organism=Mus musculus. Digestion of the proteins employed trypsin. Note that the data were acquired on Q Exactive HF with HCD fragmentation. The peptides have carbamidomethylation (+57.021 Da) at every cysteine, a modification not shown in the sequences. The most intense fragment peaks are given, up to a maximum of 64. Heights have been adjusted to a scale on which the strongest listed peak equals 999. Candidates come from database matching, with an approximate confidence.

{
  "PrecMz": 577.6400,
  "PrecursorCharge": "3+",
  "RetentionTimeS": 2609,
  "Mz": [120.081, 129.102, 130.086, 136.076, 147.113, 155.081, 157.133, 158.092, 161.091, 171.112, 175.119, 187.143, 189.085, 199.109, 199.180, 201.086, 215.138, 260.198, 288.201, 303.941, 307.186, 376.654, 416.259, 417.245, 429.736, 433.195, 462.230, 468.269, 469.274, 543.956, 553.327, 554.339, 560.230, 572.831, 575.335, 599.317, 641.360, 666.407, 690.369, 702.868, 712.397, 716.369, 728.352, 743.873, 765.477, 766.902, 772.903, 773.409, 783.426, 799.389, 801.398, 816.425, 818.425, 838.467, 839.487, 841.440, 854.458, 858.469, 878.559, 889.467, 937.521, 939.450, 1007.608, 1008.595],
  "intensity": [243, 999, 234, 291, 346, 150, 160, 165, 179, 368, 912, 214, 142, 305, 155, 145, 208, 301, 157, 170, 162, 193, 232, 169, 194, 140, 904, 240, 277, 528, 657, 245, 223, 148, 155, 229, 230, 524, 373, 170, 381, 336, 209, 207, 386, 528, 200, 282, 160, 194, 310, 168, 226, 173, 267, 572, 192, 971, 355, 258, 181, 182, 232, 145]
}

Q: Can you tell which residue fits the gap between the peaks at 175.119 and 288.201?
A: The gap is 113.082, which matches leucine or isoleucine (L/I), residue mass 113.084.

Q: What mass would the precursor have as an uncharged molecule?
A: Applying (m/z − 1.00728) × 3 yields 1729.898 Da.

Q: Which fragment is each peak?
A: 175.119 [y1 +R] | 288.201 [y2 +L] | 416.259 [y3 +Q] | 553.327 [y4 +H] | 666.407 [y5 +L] | 765.477 [y6 +V] | 878.559 [y7 +L] | 1007.608 [y8 +E] | 572.831 [y9²⁺ +H] | 702.868 [y11²⁺ +ME] | 766.902 [y13²⁺ +GA] | 543.956 [y14³⁺ +P] | 199.109 [b2 +TP] | 158.092 [y1-NH3] | 171.112 [a2]

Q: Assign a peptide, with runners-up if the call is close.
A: TPGAMEHELVLHQLR
Assignment confidence: almost certain
Apparently also in the isolation window: IERELAEAQDDSILK, 3+, precursor 577.30. Ions: 147.113 [y1] | 260.198 [y2] | 641.360 [b5] | 690.369 [y6] | 712.397 [b6] | 818.425 [y7] | 841.440 [b7] | 889.467 [y8]